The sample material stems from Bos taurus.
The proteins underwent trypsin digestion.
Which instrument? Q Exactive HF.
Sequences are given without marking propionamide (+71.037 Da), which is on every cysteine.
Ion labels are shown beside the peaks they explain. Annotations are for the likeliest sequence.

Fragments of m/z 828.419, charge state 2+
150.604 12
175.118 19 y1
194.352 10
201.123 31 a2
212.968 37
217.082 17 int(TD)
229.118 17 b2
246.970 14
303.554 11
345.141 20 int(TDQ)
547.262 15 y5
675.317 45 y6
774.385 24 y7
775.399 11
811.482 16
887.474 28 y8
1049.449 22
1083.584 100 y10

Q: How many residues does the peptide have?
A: 15 amino acid residues.

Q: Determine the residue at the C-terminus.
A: Residue: arginine (R).

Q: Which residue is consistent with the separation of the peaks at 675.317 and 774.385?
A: Gap 99.068: valine (V), residue mass 99.068.

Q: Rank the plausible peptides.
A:
#1 DITDQPVLVQGNSNR, probability 99%

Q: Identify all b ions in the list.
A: b2.